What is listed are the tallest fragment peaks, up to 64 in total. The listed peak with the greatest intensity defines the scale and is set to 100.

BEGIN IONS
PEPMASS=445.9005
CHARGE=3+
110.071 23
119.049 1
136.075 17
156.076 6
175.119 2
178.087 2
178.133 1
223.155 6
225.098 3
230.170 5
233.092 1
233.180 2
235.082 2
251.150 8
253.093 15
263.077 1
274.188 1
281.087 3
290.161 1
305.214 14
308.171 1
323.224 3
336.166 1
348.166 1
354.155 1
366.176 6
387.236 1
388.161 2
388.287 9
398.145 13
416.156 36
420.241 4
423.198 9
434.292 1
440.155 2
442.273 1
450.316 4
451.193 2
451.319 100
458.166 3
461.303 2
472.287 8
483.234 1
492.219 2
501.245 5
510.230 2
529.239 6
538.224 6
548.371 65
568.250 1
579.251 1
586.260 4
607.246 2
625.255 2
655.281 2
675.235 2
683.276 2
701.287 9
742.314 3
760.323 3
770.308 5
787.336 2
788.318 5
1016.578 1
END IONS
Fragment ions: H immonium (110.071), Y immonium (136.075), HL-CO internal (223.155), DH-CO internal (225.098), HL internal (251.150), DH internal (253.093), intact tag (305.214), HLG internal (308.171), DHL internal (366.176), a3 (388.161), b3-H2O (398.145), b3 (416.156), DHLG internal (423.198), y1-NH3 (434.292), y1 (451.319), a4 (501.245), b4 (529.239), y2 (548.371), b5-H2O (568.250), b5 (586.260), b6-H2O (683.276), b6 (701.287), a7 (760.323), b7-H2O (770.308), b7 (788.318)
Call: YDHLGDSPK(tmtpro)
Confidence: almost certain, 99%
PTMs: a TMTpro tag on K9
Elemental formula: C53[13C]7H91N13[15N]2O19
Theoretical neutral mass: 1334.6791 Da
Explained intensity: 78%
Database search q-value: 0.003
Protein's organism: Mus musculus
Residues the ladder does not order: Y1-H3

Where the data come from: The sample material stems from Mus musculus. Sample conditions: strain: C57BL/6J; genotype: wild type; mixed in run: ages 6, 15, 24 and 30 months. Peptides were produced with trypsin as the protease. Data acquired on Orbitrap Fusion Lumos.